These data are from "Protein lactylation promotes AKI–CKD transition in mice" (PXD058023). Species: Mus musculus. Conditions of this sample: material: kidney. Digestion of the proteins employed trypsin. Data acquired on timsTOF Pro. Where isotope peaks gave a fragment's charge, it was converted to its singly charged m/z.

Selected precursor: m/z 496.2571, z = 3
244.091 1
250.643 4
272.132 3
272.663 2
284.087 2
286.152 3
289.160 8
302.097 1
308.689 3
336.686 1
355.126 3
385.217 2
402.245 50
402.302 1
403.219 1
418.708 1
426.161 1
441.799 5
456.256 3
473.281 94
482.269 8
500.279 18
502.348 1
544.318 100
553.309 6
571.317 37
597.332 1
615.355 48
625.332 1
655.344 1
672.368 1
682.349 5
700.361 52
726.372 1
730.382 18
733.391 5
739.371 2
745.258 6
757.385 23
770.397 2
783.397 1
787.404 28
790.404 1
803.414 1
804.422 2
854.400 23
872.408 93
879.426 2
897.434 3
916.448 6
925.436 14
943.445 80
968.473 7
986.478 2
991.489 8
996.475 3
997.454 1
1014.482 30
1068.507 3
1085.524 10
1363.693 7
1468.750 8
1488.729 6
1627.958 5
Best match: REK[+86.0368]AEGDAAALNR (prob. 80%); alternatively ERK[+86.0368]AEGDAAALNR (prob. 10%)
These differ by one swap of neighbours.
Measured neutral mass: 1485.749 Da
Annotated peaks (first sequence): y5 (544.318), y4 (473.281), b7 (872.408), b8 (943.445), b5 (700.361), y3 (402.245), y6 (615.355), b4 (571.317), b9 (1014.482), y8 (787.404), b7-H2O (854.400), b6 (757.385), b3 (500.279), y7 (730.382), b8-H2O (925.436), b10 (1085.524), b3-H2O (482.269), y2 (289.160), b4-H2O (553.309), y9 (916.448), b5-H2O (682.349), b3²⁺ (250.643), y2-NH3 (272.132), b2 (286.152), b9-H2O (996.475), y4-NH3 (456.256), b6-H2O (739.371), int EGD-H2O (284.087), y5²⁺ (272.663), y3-NH3 (385.217), int GDA (244.091), int EGD (302.097), a5 (672.368), b9-NH3 (997.454)